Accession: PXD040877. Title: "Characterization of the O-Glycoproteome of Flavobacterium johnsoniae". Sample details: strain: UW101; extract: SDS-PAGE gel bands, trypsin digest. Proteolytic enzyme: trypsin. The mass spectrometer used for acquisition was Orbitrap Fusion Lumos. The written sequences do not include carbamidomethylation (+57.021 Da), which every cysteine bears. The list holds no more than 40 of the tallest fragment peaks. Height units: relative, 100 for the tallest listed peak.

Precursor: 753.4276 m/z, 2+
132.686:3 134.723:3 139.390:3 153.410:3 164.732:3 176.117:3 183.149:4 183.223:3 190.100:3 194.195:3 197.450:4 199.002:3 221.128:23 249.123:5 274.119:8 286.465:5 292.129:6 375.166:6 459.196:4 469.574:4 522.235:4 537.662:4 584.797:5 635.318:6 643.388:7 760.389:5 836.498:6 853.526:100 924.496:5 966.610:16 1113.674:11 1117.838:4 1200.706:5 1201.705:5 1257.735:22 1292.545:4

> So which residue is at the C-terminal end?
Arginine, i.e. R.

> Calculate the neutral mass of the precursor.
Subtract 1.00728 from the m/z and multiply the result by 2: 1504.841 Da.

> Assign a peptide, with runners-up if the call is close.
TFGSFLPIIQNLR - high, 99%

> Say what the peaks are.
221.13 -> a2; 249.12 -> b2; 274.12 -> internal-FGS-H2O; 292.13 -> internal-FGS; 375.17 -> b4-H2O; 522.24 -> b5-H2O; 635.32 -> b6-H2O; 643.39 -> y5; 836.50 -> y7-NH3; 853.53 -> y7; 966.61 -> y8; 1113.67 -> y9; 1200.71 -> y10; 1201.71 -> y10 isotope; 1257.74 -> y11

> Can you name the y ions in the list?
y5, y7, y8, y9, y10 and y11.

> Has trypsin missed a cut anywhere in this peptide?
No missed cleavages.